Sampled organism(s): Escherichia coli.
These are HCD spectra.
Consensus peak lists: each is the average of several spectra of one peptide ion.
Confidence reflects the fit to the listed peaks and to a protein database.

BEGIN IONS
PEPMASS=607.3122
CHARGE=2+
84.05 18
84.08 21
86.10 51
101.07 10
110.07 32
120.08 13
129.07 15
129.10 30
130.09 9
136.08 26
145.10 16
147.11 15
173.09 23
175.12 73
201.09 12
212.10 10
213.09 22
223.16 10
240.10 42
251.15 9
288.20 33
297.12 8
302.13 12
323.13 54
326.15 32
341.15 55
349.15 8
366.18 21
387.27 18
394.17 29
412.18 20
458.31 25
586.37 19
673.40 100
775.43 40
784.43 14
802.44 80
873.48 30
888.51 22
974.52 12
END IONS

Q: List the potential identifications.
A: Q(-17.03)QTAESQAVIR (99%)

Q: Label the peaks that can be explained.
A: y6 (673.40), y7 (802.44), y1 (175.12), b3 (341.15), b3-H2O (323.13), Imm-L/I (86.10), b2 (240.10), y2 (288.20), y8 (873.48), b4-H2O (394.17), y4 (458.31), int(TA) (173.09), b4 (412.18), y5 (586.37), a1 (84.05), y3 (387.27), int(TA-CO) (145.10), y7-H2O (784.43), int(TAE) (302.13), int(AE) (201.09), y9 (974.52), a2 (212.10), Imm-Q (101.07)

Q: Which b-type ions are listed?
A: b2, b3 and b4.

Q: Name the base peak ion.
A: At m/z 673.40: y6, corresponding to the last 6 residues (SQAVIR), charge 1+.

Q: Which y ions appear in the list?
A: y1, y2, y3, y4, y5, y6, y7, y8 and y9.

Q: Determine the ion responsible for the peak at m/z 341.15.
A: The m/z 341.15 peak is b3, meaning the first 3 residues (QQT), charge 1+.